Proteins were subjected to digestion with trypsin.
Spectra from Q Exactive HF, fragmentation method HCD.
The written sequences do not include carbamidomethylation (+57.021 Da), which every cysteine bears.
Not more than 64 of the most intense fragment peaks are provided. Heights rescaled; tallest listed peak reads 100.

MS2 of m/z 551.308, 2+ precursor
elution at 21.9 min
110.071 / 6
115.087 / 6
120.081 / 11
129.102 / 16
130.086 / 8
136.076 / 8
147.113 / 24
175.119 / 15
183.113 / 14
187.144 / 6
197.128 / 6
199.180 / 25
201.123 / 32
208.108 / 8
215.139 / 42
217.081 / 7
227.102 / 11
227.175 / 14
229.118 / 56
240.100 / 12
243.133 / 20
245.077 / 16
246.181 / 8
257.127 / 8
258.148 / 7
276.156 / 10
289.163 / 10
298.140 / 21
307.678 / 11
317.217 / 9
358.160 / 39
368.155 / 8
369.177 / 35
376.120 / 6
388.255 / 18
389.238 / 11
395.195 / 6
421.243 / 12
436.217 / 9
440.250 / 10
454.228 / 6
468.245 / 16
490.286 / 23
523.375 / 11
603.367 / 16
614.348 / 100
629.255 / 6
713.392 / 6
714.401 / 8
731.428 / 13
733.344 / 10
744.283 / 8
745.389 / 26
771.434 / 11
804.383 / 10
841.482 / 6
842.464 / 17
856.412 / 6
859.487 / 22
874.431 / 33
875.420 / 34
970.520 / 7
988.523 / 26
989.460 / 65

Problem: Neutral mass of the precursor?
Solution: Result 1100.601 Da; calc: (m/z − 1.00728) × 2.

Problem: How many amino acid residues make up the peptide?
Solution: A total of 9 residues.

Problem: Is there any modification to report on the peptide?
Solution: No, nothing to report.

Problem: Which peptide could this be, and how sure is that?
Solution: IEQQLTLEK
Probability: 0.99
Lower-ranked matches: n/a

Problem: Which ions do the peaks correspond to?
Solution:
  215.139 a2
  988.523 y8
  147.113 y1
  490.286 y4
  859.487 y7
  243.133 b2
  842.464 y7-NH3
  603.367 y5
  129.102 y1-H2O
  731.428 y6
  421.243 y7-H2O++
  389.238 y3
  276.156 y2
  714.401 y6-NH3
  130.086 y1-NH3
  258.148 y2-H2O
  970.520 y8-H2O
  841.482 y7-H2O
Likely co-fragmented peptide: IDEMPEAAVK, 2+, precursor 551.78. Ions: b2 229.118, y2 246.181, y3 317.217, b3 358.160, y4 388.255, y6 614.348, y7 745.389, y8 874.431, y9 989.460